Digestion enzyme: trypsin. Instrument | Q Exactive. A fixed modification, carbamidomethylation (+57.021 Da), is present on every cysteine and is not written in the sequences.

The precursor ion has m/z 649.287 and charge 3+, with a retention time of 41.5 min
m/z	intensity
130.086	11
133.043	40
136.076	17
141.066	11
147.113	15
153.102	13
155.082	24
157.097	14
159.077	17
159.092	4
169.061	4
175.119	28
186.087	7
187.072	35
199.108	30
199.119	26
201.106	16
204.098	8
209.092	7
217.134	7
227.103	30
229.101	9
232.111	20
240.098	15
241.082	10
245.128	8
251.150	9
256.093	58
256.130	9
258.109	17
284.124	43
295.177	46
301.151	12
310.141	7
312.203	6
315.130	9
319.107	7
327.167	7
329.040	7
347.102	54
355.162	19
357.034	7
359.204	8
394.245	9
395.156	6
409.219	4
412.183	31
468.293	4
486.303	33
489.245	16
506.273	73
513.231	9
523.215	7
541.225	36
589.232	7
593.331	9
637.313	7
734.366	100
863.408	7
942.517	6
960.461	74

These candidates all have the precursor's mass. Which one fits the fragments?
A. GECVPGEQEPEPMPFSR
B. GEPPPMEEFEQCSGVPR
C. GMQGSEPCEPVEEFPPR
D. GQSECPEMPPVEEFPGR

Answer: A
Ion matches (b and y): 9 for A, 3 for B, 1 for C and 2 for D.

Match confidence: firm, 99%
Fragment assignments:
175.119	y_1 +R
409.219	y_3 +FS
506.273	y_4 +P
637.313	y_5 +M
734.366	y_6 +P
863.408	y_7 +E
960.461	y_8 +P
187.072	b_2 +GE
347.102	b_3 +C
489.245	y_4-NH3
169.061	b_2-H2O
159.077	a_2
319.107	a_3
284.124	PGE internal
315.130	GEQ internal
355.162	QEP internal
412.183	PGEQ internal
541.225	PGEQE internal
133.043	imm(C(cam))